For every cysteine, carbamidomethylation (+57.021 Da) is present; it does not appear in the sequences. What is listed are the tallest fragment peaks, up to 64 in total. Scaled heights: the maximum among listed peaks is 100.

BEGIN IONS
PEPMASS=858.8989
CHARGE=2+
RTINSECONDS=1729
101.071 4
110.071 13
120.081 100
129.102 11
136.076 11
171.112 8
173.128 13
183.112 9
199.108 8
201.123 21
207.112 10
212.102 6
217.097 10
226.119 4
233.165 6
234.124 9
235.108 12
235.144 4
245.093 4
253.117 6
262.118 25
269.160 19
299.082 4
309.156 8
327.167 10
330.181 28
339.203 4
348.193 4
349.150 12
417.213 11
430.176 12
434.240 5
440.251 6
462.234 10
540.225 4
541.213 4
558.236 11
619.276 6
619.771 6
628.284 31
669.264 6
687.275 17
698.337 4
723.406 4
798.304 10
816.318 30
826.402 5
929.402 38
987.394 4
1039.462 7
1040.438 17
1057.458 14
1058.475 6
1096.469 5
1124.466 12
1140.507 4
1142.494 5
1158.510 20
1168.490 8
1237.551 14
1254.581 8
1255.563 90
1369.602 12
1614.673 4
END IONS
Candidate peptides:
1. LSFNPTQLEEQ(+0.98)CHI (confidence 0.95)
Modified residues: deamidation on Q11
Share of listed intensity explained: 83%
Bond coverage: 10 of 13
Protein match: Beta-lactoglobulin (LGB, P02754)
Taxon: Bos taurus
Neutral mass: 1715.783 Da
Annotation: {"y2": 269.160, "y4": 558.236, "y5": 687.275, "y6": 816.318, "y7": 929.402, "y8": 1057.458, "y9": 1158.510, "y10": 1255.563, "y10^2": 628.284, "y11": 1369.602, "b2": 201.123, "b3": 348.193, "b4": 462.234, "y4-H2O": 540.225, "y4-NH3": 541.213, "y5-H2O": 669.264, "y6-H2O": 798.304, "y8-NH3": 1040.438, "y9-H2O": 1140.507, "y10-H2O": 1237.551, "y10-H2O^2": 619.276, "y10-NH3^2": 619.771, "b2-H2O": 183.112, "b3-H2O": 330.181, "a2": 173.128, "a4": 434.240, "internal PT-CO": 171.112, "internal PT": 199.108, "internal SF-CO": 207.112, "internal NP": 212.102, "internal SF-H2O": 217.097, "internal FN-CO": 234.124, "internal SF": 235.108, "internal FN": 262.118, "internal PTQ-H2O": 309.156, "internal PTQ": 327.167, "internal SFN": 349.150, "internal PTQL": 440.251, "internal PTQLEE": 698.337, "imm(Q)": 101.071, "imm(H)": 110.071, "imm(F)": 120.081}

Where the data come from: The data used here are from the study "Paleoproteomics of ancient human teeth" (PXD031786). The material is from Homo sapiens. Sample details: material: ancient tooth. Cleaved with trypsin. The peptides were measured on Orbitrap Exploris 480.